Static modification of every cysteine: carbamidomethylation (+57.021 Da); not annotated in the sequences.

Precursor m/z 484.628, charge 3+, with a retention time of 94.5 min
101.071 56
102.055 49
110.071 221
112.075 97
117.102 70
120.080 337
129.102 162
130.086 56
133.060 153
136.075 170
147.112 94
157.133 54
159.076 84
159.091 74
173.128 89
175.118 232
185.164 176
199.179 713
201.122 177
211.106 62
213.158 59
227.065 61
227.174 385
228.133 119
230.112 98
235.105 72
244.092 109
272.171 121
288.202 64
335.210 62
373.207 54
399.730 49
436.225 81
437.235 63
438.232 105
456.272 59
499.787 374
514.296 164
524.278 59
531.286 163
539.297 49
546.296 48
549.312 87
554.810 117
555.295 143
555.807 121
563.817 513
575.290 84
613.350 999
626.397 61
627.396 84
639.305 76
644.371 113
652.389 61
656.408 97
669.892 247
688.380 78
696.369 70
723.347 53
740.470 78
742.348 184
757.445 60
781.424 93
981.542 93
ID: LLVQSIELQRPR
Probability: 0.99
Intensity explained: 54%; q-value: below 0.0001; Observed mass: 1450.862 Da; Stretches of unproven order: L8-R10
Peak annotations: y1 (175.118); y2 (272.171); y5(2+) (335.210); y6(2+) (399.730); y7(2+) (456.272); y8(2+) (499.787); y9(2+) (563.817); y10(2+) (613.350); y11(2+) (669.892); b2 (227.174); y4-17 (539.297); y5-17 (652.389); y6-17 (781.424); y8-17 (981.542); y9-18(2+) (554.810); a2 (199.179); internal SI-28 (173.128); internal LV-28 (185.164); internal SI (201.122); internal LV (213.158); internal VQ (228.133); immonium Q (101.071); immonium E (102.055)

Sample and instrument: The material is from Mus musculus. Peptides were produced with trypsin as the protease. Setup: Q Exactive, HCD.